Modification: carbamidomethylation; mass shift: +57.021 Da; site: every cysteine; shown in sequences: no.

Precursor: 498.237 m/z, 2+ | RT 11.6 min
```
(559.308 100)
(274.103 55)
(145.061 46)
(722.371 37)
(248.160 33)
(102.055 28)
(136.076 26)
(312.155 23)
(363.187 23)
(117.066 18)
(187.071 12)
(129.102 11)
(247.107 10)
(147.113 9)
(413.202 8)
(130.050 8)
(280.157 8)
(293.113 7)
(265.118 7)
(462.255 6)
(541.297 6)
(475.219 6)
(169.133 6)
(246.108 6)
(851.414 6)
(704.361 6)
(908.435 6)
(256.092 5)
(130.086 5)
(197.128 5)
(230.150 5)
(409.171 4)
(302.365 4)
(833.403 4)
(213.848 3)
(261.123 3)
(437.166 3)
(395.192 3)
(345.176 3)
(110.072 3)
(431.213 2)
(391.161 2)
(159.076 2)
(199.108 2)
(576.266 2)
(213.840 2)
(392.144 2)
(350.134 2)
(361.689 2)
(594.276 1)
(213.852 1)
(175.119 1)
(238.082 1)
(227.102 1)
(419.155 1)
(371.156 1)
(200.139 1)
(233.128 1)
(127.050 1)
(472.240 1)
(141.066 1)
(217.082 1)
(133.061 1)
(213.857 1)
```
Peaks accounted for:
147.11 y1 +K
248.16 y2 +T
363.19 y3 +D
462.26 y4 +V
559.31 y5 +P
280.16 y5++
722.37 y6 +Y
361.69 y6++
851.41 y7 +E
908.44 y8 +G
145.06 b2 +SG
274.10 b3 +E
437.17 b4 +Y
129.10 y1-H2O
130.09 y1-NH3
230.15 y2-H2O
345.18 y3-H2O
541.30 y5-H2O
704.36 y6-H2O
833.40 y7-H2O
127.05 b2-H2O
256.09 b3-H2O
419.16 b4-H2O
117.07 a2
246.11 a3
409.17 a4
159.08 internal GE-CO
169.13 internal PV-CO
187.07 internal GE
197.13 internal PV
217.08 internal DT
233.13 internal YP-CO
261.12 internal YP
265.12 internal EY-CO
293.11 internal EY
312.16 internal PVD
350.13 internal GEY
413.20 internal PVDT
475.22 internal YPVD
102.06 immonium E
136.08 immonium Y
Match: SGEYPVDTK [99%]
Modified residues: none
Theoretical neutral mass: 994.4607 Da
Explained intensity: 91%
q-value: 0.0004
Organism: Legionella pneumophila
Residues whose order the peaks leave open: none

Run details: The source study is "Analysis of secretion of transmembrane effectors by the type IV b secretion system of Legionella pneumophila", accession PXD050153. Sample organism: Legionella pneumophila. Digest: trypsin. Setup: Q Exactive, HCD.